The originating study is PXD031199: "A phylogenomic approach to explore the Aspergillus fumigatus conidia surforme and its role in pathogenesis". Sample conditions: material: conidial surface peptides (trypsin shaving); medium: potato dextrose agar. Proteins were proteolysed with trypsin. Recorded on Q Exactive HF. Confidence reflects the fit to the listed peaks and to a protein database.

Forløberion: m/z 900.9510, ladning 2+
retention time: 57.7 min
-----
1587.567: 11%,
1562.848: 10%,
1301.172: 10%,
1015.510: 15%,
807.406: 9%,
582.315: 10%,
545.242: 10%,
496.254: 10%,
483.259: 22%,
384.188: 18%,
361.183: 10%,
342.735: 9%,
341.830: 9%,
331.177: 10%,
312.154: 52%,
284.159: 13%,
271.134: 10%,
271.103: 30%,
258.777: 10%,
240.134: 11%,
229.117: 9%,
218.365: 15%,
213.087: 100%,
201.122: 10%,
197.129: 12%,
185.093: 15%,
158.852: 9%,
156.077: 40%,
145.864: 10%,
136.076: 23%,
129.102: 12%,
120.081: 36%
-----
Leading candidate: GFPDVAAQATNFVVIDH
Match probability: 90%
Mods: none | Molecular formula: C82H121N21O25 | Monoisotopic mass: 1799.8842 Da | Explained intensity: 40% | Bonds covered: 6 of 16 | Peptide ends: one end was not made by the enzyme
Fragment assignments: 156.077 -> y1 +H; 271.103 -> y2 +D; 384.188 -> y3 +I; 483.259 -> y4 +V; 582.315 -> y5 +V; 1015.510 -> y9; 312.154 -> internal PDV; 361.183 -> internal NFV; 120.081 -> immonium F